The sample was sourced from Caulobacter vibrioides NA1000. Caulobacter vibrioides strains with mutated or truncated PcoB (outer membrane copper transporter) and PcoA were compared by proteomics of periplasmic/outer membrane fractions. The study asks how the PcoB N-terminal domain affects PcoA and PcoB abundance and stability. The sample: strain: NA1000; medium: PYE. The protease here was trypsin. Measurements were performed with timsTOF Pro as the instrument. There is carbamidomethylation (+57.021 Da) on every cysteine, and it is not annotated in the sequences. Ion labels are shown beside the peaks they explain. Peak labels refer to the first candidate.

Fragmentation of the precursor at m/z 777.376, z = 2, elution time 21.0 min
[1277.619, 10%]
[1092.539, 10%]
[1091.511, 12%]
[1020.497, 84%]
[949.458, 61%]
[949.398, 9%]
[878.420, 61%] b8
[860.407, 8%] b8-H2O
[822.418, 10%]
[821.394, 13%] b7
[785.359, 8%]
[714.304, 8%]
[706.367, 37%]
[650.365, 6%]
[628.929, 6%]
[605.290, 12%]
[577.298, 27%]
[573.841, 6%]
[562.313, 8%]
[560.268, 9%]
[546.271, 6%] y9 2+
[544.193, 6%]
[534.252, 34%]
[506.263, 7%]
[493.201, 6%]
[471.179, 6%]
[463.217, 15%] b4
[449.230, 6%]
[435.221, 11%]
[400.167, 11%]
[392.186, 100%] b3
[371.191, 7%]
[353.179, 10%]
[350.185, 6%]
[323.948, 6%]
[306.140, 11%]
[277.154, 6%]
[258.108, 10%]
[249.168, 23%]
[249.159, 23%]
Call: YDLACVVGLEQMR
Reliability: strong
Lower-ranked matches: none close
Molecular formula: C66H108N18O21S2; Calculated monoisotopic mass: 1552.7378 Da; Neutral mass: 1552.737 Da; Stretches of unproven order: Y1-L3, C5-V7, L9-R13